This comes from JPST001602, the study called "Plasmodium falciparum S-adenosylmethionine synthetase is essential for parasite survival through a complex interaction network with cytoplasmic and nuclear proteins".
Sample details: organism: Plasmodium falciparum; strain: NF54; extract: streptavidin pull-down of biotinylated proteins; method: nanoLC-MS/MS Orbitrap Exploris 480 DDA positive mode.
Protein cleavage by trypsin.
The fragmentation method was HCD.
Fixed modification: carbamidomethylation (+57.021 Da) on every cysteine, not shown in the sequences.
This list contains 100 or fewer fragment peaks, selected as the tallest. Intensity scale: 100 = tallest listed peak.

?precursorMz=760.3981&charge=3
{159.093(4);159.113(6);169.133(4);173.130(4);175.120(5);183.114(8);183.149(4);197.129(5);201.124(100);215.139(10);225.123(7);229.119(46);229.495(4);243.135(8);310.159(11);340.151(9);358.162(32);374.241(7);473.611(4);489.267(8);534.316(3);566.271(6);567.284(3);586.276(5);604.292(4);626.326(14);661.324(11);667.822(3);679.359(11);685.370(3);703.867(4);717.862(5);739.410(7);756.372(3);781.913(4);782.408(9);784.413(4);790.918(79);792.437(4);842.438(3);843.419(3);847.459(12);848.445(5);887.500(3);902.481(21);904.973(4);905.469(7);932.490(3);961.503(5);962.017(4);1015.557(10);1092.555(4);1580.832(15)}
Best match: DLELDIPNK(bio)IYIHDNLK, 90%
Modifications: biotinylation on K9
Molecular formula: C103H163N25O31S
Share of listed intensity explained: 76%
Peak identities:
374.241,y3
489.267,y4
626.326,y5
739.410,y6
902.481,y7
1015.557,y8
685.370,y9++
1580.832,y11
790.918,y11++
847.459,y12++
904.973,y13++
229.119,b2
358.162,b3
586.276,b5
781.913,y11-H2O++
782.408,y11-NH3++
340.151,b3-H2O
201.124,a2
215.139,internal LE-CO
225.123,internal LE-H2O
243.135,internal LE
679.359,internal IPNK(bio)
905.469,y13++ isotope